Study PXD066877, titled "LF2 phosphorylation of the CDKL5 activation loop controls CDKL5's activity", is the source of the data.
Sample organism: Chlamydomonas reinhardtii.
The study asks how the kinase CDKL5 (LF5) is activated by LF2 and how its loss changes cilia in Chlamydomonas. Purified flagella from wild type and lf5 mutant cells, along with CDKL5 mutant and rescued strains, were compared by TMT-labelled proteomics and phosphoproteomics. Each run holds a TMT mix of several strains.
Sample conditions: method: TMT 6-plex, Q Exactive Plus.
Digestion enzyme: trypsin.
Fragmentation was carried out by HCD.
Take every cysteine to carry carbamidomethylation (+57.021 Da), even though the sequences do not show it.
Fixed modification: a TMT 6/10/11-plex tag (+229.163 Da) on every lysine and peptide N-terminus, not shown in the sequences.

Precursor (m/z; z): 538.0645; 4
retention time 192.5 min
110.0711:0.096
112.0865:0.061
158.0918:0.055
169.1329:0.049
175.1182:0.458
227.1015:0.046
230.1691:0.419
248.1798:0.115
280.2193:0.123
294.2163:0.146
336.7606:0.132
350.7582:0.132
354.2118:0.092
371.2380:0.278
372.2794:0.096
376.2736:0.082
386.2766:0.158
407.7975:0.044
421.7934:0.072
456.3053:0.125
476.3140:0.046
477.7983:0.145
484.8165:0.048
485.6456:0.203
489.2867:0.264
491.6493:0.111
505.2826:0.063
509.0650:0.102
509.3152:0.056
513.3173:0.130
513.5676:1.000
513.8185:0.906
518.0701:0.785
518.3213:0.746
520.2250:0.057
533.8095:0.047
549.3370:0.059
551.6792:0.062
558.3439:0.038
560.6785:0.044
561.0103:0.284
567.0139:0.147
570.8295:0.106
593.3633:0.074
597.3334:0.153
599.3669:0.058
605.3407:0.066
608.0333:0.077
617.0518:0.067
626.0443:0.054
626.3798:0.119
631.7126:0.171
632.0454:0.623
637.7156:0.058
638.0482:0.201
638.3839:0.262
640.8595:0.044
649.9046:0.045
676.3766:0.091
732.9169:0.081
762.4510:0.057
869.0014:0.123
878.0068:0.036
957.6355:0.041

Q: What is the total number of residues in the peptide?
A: Residue count: 13.

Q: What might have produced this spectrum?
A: KLAAS[Phospho]GEKPEPVR 99%

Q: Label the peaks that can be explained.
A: 112.0865 = R-NH3 immonium | 158.0918 = y1-NH3 | 175.1182 = y1 | 230.1691 = tag ion | 294.2163 = b1++ | 350.7582 = b2++ | 354.2118 = y3-NH3 | 371.2380 = y3 | 386.2766 = b3++ | 421.7934 = b4++ | 456.3053 = b5-H3PO4++ | 477.7983 = y6++ | 484.8165 = b6-H3PO4++ | 513.5676 = precursor-H3PO4++++ | 513.8185 = precursor-H3PO4++++ isotope | 533.8095 = b6++ | 549.3370 = b7-H3PO4++ | 570.8295 = y8++ | 597.3334 = y5 | 605.3407 = y9-H3PO4++ | 640.8595 = y10-H3PO4++ | 676.3766 = y11-H3PO4++ | 732.9169 = y12-H3PO4++

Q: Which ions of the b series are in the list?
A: b1, b2, b3, b4 and b6.

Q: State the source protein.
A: Uncharacterized protein (CHLRE_08g360900v5, A8J493), residues 65 to 77.

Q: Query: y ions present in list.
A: y1, y3, y5, y6 and y8.

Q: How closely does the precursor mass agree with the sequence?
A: m/z (calc) = 538.0642; error = +0.6 ppm.